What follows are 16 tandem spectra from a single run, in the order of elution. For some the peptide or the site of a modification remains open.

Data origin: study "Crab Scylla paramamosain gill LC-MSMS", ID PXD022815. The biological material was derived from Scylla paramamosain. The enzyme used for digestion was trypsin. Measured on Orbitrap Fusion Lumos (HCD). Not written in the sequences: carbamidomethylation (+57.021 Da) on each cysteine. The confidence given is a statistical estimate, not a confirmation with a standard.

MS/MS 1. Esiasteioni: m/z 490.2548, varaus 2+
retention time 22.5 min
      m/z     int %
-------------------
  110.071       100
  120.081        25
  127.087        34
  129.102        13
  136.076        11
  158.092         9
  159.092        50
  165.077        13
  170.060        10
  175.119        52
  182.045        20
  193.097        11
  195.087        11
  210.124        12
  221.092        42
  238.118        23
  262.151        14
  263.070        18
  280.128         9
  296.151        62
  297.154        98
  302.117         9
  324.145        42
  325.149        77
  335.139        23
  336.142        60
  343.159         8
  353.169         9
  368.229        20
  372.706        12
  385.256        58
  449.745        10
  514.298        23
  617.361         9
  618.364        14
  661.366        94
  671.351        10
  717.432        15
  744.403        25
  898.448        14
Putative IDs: no reliable match

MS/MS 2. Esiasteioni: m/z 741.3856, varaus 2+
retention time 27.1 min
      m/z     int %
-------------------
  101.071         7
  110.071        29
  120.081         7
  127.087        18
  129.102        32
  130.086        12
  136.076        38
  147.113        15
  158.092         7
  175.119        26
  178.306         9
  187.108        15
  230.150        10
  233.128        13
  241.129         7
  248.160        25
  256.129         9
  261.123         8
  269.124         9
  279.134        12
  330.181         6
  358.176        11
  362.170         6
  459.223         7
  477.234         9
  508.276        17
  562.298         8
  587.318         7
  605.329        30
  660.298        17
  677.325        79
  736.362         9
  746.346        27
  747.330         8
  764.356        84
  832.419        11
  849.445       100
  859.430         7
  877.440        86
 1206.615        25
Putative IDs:
- REYIDSLPPYTK, probability 99%
Peak annotations:
a7: 849.45
b7: 877.44
b6: 764.36
b5: 677.33
immonium Y: 136.08
y1-H2O: 129.10
y5: 605.33
b6-H2O: 746.35
y2: 248.16
b5-NH3: 660.30
y4: 508.28
y1: 147.11
int PY-CO: 233.13
y1-NH3: 130.09
int PPY: 358.18
y2-H2O: 230.15
a6: 736.36
b2-NH3: 269.12
b4: 562.30
int PY: 261.12
b6-NH3: 747.33
b7-H2O: 859.43
y5-H2O: 587.32
int PPYT: 459.22
int PYT: 362.17

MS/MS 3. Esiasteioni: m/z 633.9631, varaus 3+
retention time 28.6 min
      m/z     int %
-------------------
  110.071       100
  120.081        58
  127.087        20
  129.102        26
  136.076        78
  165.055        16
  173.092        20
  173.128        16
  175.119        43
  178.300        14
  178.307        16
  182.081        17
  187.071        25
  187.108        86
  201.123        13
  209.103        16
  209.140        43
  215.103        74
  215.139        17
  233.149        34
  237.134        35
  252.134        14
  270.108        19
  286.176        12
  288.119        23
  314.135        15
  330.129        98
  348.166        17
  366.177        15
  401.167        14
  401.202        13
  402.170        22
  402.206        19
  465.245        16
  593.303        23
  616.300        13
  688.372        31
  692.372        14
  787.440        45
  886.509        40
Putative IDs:
- HVEVQVFGDHHGNYVY, probability 90%
Peak annotations:
immonium H: 110.07
immonium Y: 136.08
immonium F: 120.08
a2: 209.14
b2: 237.13
b5: 593.30
y1: 182.08
b3-H2O: 348.17
b4: 465.25
b3: 366.18
b6: 692.37

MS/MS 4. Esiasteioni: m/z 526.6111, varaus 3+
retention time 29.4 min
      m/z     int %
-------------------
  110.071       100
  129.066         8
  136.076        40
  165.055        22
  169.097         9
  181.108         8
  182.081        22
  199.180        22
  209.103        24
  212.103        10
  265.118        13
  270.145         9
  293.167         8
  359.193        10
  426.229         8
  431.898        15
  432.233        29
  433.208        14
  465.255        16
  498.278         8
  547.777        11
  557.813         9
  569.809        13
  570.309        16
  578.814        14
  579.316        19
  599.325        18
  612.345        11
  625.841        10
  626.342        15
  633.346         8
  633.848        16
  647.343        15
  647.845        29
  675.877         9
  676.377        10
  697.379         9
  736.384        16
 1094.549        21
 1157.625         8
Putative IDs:
- LLEQPNFHSHTVR, probability 65%
Peak annotations:
immonium H: 110.07
a2: 199.18
y9: 1094.55
y5: 599.33
y6: 736.38
y9++: 547.78

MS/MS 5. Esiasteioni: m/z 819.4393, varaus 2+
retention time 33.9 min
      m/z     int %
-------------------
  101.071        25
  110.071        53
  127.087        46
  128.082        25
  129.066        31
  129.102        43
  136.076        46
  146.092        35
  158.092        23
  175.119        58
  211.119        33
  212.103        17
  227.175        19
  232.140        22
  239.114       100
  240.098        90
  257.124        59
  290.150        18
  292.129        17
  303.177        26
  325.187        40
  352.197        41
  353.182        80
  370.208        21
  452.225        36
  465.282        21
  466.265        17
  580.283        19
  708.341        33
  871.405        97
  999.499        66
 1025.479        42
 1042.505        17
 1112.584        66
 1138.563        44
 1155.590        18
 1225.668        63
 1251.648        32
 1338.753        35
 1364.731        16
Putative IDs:
- QQILLK[Carbamyl]YQQGYGR, probability 90%
Peak annotations:
b2-H2O: 239.11
y7: 871.41
b2-NH3: 240.10
b3-NH3: 353.18
b10-H2O: 1225.67
b2: 257.12
y1: 175.12
immonium Y: 136.08
y9-NH3: 1138.56
y8-NH3: 1025.48
b3-H2O: 352.20
y4: 452.23
y6: 708.34
y10-NH3: 1251.65
a1: 101.07
y1-NH3: 158.09
y2: 232.14
b4-H2O: 465.28
b3: 370.21
y5: 580.28
int IL: 227.18
y9: 1155.59
b4-NH3: 466.27
int YQ: 292.13
y8: 1042.51
y11-NH3: 1364.73

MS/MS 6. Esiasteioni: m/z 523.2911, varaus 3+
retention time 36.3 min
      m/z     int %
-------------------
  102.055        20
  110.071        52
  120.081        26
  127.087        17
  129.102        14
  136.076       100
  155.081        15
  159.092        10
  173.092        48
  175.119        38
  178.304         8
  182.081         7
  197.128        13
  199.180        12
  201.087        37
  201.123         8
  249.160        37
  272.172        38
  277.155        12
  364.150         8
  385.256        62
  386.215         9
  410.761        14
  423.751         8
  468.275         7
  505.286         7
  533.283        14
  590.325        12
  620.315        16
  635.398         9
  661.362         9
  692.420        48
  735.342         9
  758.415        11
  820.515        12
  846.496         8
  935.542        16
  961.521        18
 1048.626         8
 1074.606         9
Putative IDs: unassigned

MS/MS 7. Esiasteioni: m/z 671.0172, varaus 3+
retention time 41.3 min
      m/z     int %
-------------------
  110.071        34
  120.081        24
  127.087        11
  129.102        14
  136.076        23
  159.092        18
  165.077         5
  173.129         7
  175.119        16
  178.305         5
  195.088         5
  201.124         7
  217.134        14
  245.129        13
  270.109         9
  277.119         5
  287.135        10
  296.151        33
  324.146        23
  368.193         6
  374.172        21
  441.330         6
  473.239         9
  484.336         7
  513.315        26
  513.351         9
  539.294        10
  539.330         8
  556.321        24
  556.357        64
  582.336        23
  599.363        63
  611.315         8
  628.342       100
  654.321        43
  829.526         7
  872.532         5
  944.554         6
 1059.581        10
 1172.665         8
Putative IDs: unassigned

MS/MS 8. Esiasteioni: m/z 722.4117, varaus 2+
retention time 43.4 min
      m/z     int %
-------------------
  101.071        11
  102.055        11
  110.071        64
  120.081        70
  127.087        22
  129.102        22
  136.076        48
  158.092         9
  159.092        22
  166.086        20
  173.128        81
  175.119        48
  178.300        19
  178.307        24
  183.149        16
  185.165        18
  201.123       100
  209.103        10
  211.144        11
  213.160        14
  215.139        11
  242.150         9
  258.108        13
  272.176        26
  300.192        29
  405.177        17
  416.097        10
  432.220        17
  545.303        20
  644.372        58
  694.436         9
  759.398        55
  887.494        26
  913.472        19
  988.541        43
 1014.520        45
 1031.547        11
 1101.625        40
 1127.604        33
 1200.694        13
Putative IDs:
- [Carbamyl]-SLVLTKDVLQER, probability 45%
- SLVLTK[Carbamyl]DVLQER, probability 20%
The doubt is over which residue is modified.
Peak annotations, taking the likeliest candidate:
y5: 644.37
y6: 759.40
y1: 175.12
y8: 988.54
y9: 1101.63
y7: 887.49
y4: 545.30
y3: 432.22
y10: 1200.69
immonium E: 102.06
immonium Q: 101.07
y1-NH3: 158.09

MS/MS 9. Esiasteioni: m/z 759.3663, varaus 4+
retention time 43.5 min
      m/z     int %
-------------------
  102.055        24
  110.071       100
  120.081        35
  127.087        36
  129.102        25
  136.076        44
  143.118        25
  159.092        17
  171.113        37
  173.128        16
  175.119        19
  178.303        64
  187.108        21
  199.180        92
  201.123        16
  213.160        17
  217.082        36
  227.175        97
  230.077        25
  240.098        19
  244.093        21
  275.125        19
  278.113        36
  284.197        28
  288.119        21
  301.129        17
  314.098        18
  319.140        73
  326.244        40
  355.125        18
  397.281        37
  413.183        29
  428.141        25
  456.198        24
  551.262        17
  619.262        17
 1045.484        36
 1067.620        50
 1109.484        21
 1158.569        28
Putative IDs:
- LLVAVTDAEQDVNDESIITM[Oxidation]NKYHHY, probability 90%
Peak annotations:
immonium H: 110.07
b2: 227.18
a2: 199.18
y2: 319.14
immonium Y: 136.08
b3: 326.24
int VA: 171.11
b4: 397.28
y8-CH4SO: 1045.48
int TD: 217.08
int LVA: 284.20
y9-CH4SO: 1158.57
int VA-CO: 143.12
int ND: 230.08
y3: 456.20
immonium E: 102.06
y8: 1109.48
int TDA: 288.12
int QD: 244.09
int HH: 275.13
y4: 619.26
y2-H2O: 301.13
int LV: 213.16
int VT-CO: 173.13
int VT: 201.12

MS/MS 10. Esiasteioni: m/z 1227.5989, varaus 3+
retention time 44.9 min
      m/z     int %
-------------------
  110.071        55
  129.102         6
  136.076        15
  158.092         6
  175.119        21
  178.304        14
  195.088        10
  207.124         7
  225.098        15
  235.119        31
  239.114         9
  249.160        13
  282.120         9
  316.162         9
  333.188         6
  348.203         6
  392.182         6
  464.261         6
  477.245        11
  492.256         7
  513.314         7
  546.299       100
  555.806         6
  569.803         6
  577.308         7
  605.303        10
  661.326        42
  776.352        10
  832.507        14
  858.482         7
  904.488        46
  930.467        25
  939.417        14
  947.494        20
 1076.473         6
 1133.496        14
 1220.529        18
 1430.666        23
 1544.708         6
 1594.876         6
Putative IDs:
- IYDK[Carbamyl]IRDPHLEQLSHTFNPLSGHYDDGGVSAR, probability 35%
Peak annotations:
y6: 546.30
immonium H: 110.07
y7: 661.33
int PH: 235.12
b7-NH3: 930.47
y14: 1430.67
y1: 175.12
b7: 947.49
y12: 1220.53
int SH: 225.10
immonium Y: 136.08
y11: 1133.50
y9: 939.42
a2: 249.16
int PHLE: 477.25
y8: 776.35
int PHLEQ: 605.30
int GH: 195.09
int SGH: 282.12
int HT: 239.11
y3-NH3: 316.16
int PH-CO: 207.12
int PLSGH: 492.26
y1-NH3: 158.09
y15: 1544.71
b3: 392.18
y3: 333.19
int PHL: 348.20
y10: 1076.47

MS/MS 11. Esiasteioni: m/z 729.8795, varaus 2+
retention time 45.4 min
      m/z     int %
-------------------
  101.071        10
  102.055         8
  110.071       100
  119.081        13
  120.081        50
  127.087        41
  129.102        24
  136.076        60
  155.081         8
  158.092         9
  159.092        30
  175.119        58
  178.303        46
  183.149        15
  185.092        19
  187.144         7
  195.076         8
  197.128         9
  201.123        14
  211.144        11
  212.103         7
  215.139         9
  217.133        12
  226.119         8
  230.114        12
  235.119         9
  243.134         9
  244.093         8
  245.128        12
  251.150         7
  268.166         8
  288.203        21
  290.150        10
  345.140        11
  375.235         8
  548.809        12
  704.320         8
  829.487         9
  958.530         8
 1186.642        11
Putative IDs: no confident match

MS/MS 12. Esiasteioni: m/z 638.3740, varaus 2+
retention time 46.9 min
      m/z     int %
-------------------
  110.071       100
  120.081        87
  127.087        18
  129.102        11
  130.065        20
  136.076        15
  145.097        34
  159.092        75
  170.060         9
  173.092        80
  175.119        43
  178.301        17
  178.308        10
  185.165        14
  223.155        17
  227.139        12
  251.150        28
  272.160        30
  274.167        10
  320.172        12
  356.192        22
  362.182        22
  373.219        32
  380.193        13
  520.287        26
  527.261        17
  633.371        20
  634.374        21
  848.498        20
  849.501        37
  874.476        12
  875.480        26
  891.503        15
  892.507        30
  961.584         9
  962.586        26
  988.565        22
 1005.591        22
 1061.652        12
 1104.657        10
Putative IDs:
- TAVISK[Carbamyl]LFPTR, probability 90%
Peak annotations:
immonium F: 120.08
b2: 173.09
y1: 175.12
a2: 145.10
y3: 373.22
b3: 272.16
y4: 520.29
y3-NH3: 356.19
y5: 633.37
y7: 891.50
y7-NH3: 874.48

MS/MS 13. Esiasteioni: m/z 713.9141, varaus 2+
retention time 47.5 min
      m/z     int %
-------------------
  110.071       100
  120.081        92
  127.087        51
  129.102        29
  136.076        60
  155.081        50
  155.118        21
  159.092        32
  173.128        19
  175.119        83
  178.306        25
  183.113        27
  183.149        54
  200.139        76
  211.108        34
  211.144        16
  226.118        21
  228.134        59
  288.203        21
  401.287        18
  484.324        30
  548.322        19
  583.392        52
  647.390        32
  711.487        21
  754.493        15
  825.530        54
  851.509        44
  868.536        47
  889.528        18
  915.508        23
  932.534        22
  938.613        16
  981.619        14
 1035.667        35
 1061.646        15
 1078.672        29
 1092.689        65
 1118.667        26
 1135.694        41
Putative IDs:
- NLGPINK[Carbamyl]VM[Oxidation]LLR, probability 90%
Peak annotations:
y1: 175.12
a2: 200.14
b2: 228.13
y5-CH4SO: 583.39
y7-CH4SO: 868.54
y10-CH4SO: 1135.69
b2-NH3: 211.11
y5: 647.39
y4-CH4SO: 484.32
y9-CH4SO: 1078.67
y7-NH3: 915.51
y7: 932.53
y2: 288.20
y4: 548.32
y3: 401.29
y6-CH4SO: 754.49
y8-CH4SO: 981.62

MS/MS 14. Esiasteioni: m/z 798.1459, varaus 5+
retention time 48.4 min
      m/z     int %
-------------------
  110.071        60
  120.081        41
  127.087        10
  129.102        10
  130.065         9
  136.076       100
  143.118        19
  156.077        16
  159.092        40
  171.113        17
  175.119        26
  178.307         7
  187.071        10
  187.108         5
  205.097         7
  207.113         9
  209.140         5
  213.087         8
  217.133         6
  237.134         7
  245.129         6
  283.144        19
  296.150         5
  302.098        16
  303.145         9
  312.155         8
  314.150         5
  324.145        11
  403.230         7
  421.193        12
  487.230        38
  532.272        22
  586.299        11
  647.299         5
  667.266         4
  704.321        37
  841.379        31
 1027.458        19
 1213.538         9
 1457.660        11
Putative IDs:
- VAYFGEDIGMN[Deamidated]SHHVHWHM[Oxidation]DFPFWWHGDEIDR with an M+2 precursor, probability 80%
- VAYFGEDIGMNSHHVHWHM[Oxidation]DFPFWWHGDEIDR with an M+3 precursor, probability 5%
A deamidated peptide is hard to tell from a heavier isotope of the unmodified one.
Peak annotations, taking the likeliest candidate:
immonium Y: 136.08
immonium H: 110.07
immonium F: 120.08
immonium W: 159.09
y6: 704.32
y7: 841.38
y1: 175.12
y4: 532.27
y8: 1027.46
a2: 143.12
b2: 171.11
int GED: 302.10
y7++: 421.19
int HW: 324.15
y11: 1457.66
int GE: 187.07
y9: 1213.54
int FG: 205.10
int HV: 237.13
y3: 403.23
int FP-CO: 217.13
int FP: 245.13
int HW-CO: 296.15
y5: 647.30
int HV-CO: 209.14

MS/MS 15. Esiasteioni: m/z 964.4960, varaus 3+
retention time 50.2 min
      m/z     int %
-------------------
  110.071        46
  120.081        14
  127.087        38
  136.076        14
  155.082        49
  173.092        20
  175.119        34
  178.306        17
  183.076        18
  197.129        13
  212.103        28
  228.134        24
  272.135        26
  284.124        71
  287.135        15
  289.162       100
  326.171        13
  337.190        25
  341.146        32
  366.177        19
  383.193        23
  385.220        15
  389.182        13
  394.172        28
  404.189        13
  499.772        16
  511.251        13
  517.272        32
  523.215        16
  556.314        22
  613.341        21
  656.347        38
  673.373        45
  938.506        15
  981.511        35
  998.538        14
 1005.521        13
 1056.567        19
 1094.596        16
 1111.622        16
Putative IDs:
- EAGPGEVQIALTNAQGQDIPIDIRDNR with an M+1 precursor, probability 90%
Peak annotations:
y2: 289.16
int PGE: 284.12
int GP: 155.08
y5: 673.37
y5-NH3: 656.35
int GP-CO: 127.09
y8-NH3: 981.51
y1: 175.12
int GPGE: 341.15
int GPG: 212.10
b5-H2O: 394.17
y2-NH3: 272.14
y5++: 337.19
int VQ: 228.13
int PGEV: 383.19
y9++: 556.31
a2: 173.09
b2-H2O: 183.08
y8++: 499.77
b6-H2O: 523.22
y9: 1111.62
y9-NH3: 1094.60
int DIR: 385.22
int TNA: 287.14
y8: 998.54
int PGEVQ: 511.25
int DIP: 326.17
y3: 404.19
y18++: 1005.52

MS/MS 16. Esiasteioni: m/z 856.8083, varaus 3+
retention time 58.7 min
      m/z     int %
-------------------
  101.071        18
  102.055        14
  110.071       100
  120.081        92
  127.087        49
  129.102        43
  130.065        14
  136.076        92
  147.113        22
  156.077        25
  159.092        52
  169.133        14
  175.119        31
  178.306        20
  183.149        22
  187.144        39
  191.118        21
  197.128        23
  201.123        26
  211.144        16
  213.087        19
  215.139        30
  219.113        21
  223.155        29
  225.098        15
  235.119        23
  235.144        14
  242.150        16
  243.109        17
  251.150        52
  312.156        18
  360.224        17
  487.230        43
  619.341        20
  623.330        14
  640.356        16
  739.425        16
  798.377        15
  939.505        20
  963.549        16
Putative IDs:
- HLFK[Carbamyl]AVEALTLNQLQSLSTANVK, probability 30%
Peak annotations:
immonium H: 110.07
immonium F: 120.08
b2: 251.15
y1-H2O: 129.10
a2: 223.16
y1: 147.11
y6: 619.34
b8: 939.51
immonium Q: 101.07
y3: 360.22
b5: 640.36
b6: 739.43
immonium E: 102.06
b5-NH3: 623.33